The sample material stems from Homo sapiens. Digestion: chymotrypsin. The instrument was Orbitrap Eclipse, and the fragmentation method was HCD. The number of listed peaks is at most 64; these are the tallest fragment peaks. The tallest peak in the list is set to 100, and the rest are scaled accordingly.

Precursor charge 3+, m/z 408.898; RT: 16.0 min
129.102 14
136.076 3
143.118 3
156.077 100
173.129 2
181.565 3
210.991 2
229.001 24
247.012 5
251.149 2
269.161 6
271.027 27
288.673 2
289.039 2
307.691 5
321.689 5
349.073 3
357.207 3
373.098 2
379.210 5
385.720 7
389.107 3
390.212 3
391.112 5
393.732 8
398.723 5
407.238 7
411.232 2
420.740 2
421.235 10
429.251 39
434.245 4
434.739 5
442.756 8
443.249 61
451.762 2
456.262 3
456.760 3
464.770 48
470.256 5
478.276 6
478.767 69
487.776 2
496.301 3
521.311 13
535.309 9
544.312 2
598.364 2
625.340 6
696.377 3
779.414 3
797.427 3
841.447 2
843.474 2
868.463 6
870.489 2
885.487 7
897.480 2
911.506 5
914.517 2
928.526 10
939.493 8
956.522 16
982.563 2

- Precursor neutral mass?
  Applying (m/z − 1.00728) × 3 yields 1223.672 Da.

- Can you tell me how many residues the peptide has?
  11 residues long.

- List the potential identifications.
  RIRSEATAAIH 99%

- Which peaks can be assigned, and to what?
  y1 156.077
b9 2+ 478.767
b8 2+ 443.249
b9 956.522
a9 928.526
b10 2+ 535.309
b9-NH3 939.493
b8 885.487
b8-NH3 868.463
y2 269.161
b5-NH3 625.340
b9-NH3 2+ 470.256
b8-NH3 2+ 434.739
b5 2+ 321.689
b7-H2O 2+ 398.723
b8-H2O 2+ 434.245
b7-NH3 797.427
b6 2+ 357.207
b6-NH3 696.377
b4-NH3 496.301
y2-H2O 251.149
y4 411.232

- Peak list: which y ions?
  y1, y2 and y4.

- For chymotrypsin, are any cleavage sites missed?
  No site was missed.

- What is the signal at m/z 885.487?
  At m/z 885.487 the ion is b8, which denotes the first 8 residues (RIRSEATA), charge 1+.

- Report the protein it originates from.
  Asparaginyl-tRNA synthetase (NARS2, Q96I59), residues 157 to 167.